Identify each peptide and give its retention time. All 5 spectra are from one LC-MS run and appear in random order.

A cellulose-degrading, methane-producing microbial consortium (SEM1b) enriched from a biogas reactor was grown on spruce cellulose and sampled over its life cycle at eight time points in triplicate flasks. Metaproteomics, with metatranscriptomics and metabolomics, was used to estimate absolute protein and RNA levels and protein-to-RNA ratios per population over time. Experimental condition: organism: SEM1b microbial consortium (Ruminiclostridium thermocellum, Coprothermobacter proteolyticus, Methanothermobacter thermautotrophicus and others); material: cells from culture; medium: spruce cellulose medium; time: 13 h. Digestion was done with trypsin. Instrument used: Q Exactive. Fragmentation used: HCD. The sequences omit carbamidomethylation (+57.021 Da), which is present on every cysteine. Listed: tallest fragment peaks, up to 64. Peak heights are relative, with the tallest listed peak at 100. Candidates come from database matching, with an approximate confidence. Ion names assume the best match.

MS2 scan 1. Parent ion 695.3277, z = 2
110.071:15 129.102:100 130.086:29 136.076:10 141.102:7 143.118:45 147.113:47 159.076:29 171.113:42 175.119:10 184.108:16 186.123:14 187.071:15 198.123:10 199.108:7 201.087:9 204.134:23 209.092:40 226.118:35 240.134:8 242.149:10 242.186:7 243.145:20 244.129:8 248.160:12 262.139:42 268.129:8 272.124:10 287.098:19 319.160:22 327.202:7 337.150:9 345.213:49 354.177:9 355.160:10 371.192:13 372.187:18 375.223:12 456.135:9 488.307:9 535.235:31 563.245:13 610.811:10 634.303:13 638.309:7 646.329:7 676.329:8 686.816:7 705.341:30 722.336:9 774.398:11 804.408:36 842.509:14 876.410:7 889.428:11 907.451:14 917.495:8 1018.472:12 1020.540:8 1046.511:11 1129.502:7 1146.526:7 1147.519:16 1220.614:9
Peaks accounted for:
y1 +K	147.113
y2 +D	262.139
y3 +I	375.223
y4 +L	488.307
y7 +GND	774.398
y8 +N[Deamidated]	889.428
y9 +E	1018.472
y10 +E	1147.519
y11^2 +K	638.309
b2 +NK	243.145
b3 +E	372.187
y1-H2O	129.102
y1-NH3	130.086
y2-H2O	244.129
y10-H2O	1129.502
b2-NH3	226.118
b3-H2O	354.177
b3-NH3	355.160
p-NH3^2	686.816
internal-N[Deamidated]GN	287.098
Sequence: NKEEN[Deamidated]GNDLIDK (0.95)
Elution time: 15.5 minutes

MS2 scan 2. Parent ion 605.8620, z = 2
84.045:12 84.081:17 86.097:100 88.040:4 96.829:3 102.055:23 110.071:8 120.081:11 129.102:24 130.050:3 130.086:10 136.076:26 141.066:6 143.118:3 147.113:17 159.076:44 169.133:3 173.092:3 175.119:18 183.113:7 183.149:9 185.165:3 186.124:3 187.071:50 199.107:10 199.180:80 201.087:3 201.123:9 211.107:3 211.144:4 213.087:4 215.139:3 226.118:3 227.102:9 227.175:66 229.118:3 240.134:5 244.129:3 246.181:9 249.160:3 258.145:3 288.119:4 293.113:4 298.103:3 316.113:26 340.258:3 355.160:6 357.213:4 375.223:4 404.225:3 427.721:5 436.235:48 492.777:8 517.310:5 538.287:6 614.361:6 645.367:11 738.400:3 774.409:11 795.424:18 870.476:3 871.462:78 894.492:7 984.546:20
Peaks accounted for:
y1 +R	175.119
y4 +QTI	517.310
y5 +Q	645.367
y6 +Q[Deamidated]	774.409
y7 +P	871.462
y7^2	436.235
y8 +L	984.546
y8^2	492.777
b2 +LI	227.175
b3 +L	340.258
y7-NH3^2	427.721
a2	199.180
internal-LP-CO	183.149
internal-PQ[Deamidated]-CO	199.107
internal-LP	211.144
internal-TI	215.139
internal-PQ[Deamidated]	227.102
internal-PQ[Deamidated]Q	355.160
Imm-Q-NH3	84.045
Imm-L/I	86.097
Sequence: LILPQ[Deamidated]QQTIR (0.98)
Elution time: 20.6 minutes

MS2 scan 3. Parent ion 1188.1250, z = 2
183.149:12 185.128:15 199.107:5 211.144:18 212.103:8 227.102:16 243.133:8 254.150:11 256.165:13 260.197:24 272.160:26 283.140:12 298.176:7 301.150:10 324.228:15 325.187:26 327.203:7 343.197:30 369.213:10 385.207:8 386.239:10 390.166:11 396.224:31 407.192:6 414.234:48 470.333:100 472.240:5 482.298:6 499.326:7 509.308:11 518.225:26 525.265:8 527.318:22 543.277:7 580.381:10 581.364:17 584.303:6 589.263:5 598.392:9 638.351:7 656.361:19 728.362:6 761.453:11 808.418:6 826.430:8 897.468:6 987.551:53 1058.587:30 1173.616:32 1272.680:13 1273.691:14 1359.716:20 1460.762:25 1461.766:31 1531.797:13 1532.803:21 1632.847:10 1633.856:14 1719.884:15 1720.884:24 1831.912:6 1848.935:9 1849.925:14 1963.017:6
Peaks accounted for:
y2 +LK	260.197
y4 +PI	470.333
y5 +Q	598.392
y6 +Y	761.453
y8 +PE	987.551
y9 +A	1058.587
y10 +D	1173.616
y11 +V	1272.680
y12 +S	1359.716
y13 +T	1460.762
y14 +A	1531.797
y15 +T	1632.847
y16 +S	1719.884
y17 +E	1848.935
b3 +SAL	272.160
b4 +A	343.197
b5 +A	414.234
b6 +L	527.318
b7 +E	656.361
y5-NH3	581.364
y15-NH3^2	808.418
b3-H2O	254.150
b4-H2O	325.187
b5-H2O	396.224
b6-H2O	509.308
b7-H2O	638.351
b9-H2O	826.430
b10-H2O	897.468
a5	386.239
a6	499.326
internal-PI-CO	183.149
internal-AL	185.128
internal-PE-CO	199.107
internal-PI	211.144
internal-PE	227.102
internal-LE	243.133
internal-ALA	256.165
internal-PIL	324.228
internal-ALAA	327.203
internal-AALE	385.207
internal-PEY	390.166
internal-PEYQ	518.225
internal-PEYQPI	728.362
y11 13C	1273.691
y13 13C	1461.766
y14 13C	1532.803
y15 13C	1633.856
y16 13C	1720.884
y17 13C	1849.925
Sequence: SALAALESTATSVDAPEYQPILK (0.99)
Elution time: 42.7 minutes

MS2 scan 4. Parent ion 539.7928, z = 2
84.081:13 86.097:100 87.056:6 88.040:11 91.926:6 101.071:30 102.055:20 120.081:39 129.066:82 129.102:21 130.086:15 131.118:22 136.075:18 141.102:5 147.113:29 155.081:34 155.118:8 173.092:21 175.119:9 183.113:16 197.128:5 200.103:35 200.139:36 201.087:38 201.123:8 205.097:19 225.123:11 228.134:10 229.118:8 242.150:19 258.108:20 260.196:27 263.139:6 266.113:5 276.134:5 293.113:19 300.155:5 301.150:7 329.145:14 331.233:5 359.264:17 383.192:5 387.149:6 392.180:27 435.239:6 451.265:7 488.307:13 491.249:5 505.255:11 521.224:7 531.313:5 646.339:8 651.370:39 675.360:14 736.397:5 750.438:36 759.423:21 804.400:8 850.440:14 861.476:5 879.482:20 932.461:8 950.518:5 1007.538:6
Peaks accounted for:
y1 +K	147.113
y2 +L	260.196
y3 +V	359.264
y4 +Q[Deamidated]	488.307
y5 +Y	651.370
y6 +V	750.438
y7 +E	879.482
y8 +A	950.518
y9 +G	1007.538
b2 +AG	129.066
b3 +A	200.103
b4 +E	329.145
y1-H2O	129.102
y1-NH3	130.086
y7-H2O	861.476
a2	101.071
a4	301.150
internal-AE-CO	173.092
internal-AE	201.087
internal-EV-CO	201.123
internal-EV	229.118
internal-GAE	258.108
internal-VY	263.139
internal-YQ[Deamidated]	293.113
internal-AEV	300.155
internal-EVY	392.180
internal-VYQ[Deamidated]V	491.249
internal-EVYQ[Deamidated]	521.224
Imm-K-NH3	84.081
Imm-L/I	86.097
Imm-E	102.055
Imm-Y	136.075
Sequence: AGAEVYQ[Deamidated]VLK (0.99)
Elution time: 19.5 minutes

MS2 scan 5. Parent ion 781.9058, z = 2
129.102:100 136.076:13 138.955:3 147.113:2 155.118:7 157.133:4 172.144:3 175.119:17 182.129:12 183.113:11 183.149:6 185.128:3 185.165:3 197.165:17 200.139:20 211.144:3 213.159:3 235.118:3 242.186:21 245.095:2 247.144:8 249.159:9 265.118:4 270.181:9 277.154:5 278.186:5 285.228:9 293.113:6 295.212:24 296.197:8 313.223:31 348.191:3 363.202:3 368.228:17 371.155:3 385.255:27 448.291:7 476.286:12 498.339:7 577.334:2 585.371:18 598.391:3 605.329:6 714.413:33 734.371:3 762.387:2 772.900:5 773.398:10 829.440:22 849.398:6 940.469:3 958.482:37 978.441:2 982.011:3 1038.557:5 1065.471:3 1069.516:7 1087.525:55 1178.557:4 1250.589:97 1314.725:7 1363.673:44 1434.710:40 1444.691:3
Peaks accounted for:
y1 +R	175.119
y3 +PI	385.255
y4 +L	498.339
y5 +S	585.371
y6 +E	714.413
y7 +D	829.440
y8 +E	958.482
y9 +E	1087.525
y10 +Y	1250.589
y11 +I	1363.673
y12 +A	1434.710
b2 +KA	200.139
b3 +I	313.223
b4 +Y	476.286
b5 +E	605.329
b6 +E	734.371
b7 +D	849.398
b8 +E	978.441
b9 +S	1065.471
b10 +L	1178.557
y3-NH3	368.228
y8-H2O	940.469
y9-H2O	1069.516
b2-H2O	182.129
b2-NH3	183.113
b3-H2O	295.212
b3-NH3	296.197
a2	172.144
a3	285.228
a4	448.291
a5	577.334
p-H2O^2	772.900
p-NH3^2	773.398
internal-AI-CO	157.133
internal-LP-CO	183.149
internal-AI	185.128
internal-LP	211.144
internal-IY-CO	249.159
internal-YE-CO	265.118
internal-IY	277.154
internal-YE	293.113
internal-AIY	348.191
Imm-Y	136.076
Sequence: KAIYEEDESLPIR (0.99)
Elution time: 17.8 minutes